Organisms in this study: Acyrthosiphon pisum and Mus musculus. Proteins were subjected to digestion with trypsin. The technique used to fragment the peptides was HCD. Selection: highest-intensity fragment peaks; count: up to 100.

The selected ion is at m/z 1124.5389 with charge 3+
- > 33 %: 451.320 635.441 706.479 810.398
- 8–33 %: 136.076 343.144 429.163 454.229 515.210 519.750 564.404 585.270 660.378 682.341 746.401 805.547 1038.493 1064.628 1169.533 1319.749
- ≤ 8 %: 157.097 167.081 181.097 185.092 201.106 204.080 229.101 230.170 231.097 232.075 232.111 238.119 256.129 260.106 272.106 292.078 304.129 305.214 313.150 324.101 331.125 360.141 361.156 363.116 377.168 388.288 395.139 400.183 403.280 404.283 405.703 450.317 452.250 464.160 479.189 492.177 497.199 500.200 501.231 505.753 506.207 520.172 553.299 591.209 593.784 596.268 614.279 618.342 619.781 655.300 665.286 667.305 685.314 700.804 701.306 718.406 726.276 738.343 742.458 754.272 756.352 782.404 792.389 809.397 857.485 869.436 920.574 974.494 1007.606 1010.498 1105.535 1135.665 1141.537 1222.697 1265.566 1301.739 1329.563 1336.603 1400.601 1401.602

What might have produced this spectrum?
[+304.2071]-M[+15.9949]TEQPMMC[+57.0215]AYC[+57.0215]VTEPSAGSDVAAIK[+304.2071] (confidence 99%)

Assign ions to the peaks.
136.076,immonium Y
157.097,internal PS-CO
167.081,internal PS-H2O
185.092,internal PS
201.106,internal PM-CO
204.080,internal C[+57.0215]A-CO
229.101,internal PM
231.097,internal TE
232.075,internal C[+57.0215]A
232.111,internal C[+57.0215]V-CO
238.119,internal PSA-H2O
256.129,internal PSA
260.106,internal C[+57.0215]V
292.078,internal MC[+57.0215]
305.214,tag ion
313.150,internal PSAG
324.101,internal YC[+57.0215]
331.125,internal AGSD
343.144,internal C[+57.0215]VT-H2O
360.141,internal PMM
361.156,internal C[+57.0215]VT
363.116,internal MC[+57.0215]A
395.139,internal C[+57.0215]AY
400.183,internal PSAGS
403.280,y5++
451.320,y1+
452.250,b1+
515.210,internal PSAGSD
520.172,internal PMMC[+57.0215]
553.299,b2+
564.404,y2+
591.209,internal PMMC[+57.0215]A
618.342,b3-CH4SO+
635.441,y3+
660.378,y11++
682.341,b3+
706.479,y4+
746.401,b4-CH4SO+
754.272,internal PMMC[+57.0215]AY
782.404,a4+
792.389,b4-H2O+
805.547,y5+
810.398,b4+
920.574,y6+
974.494,b6-CH4SO+
1007.606,y7+
1010.498,a6+
1038.493,b6+
1064.628,y8+
1105.535,b7-CH4SO+
1135.665,y9+
1141.537,a7+
1169.533,b7+
1222.697,y10+
1265.566,b8-CH4SO+
1301.739,y11-H2O+
1319.749,y11+
1329.563,b8+
1336.603,b9-CH4SO+
1400.601,b9+
1401.602,b9+ isotope

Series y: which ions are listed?
y1, y2, y3, y4, y5, y6, y7, y8, y9, y10 and y11.

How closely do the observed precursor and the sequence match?
The mass error is +2.3 ppm, as the calculated m/z is 1124.5364.

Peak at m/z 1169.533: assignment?
The peak at m/z 1169.533 is the ion b7+, which here means the first 7 residues (MTEQPMM), charge 1+.

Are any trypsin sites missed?
Zero.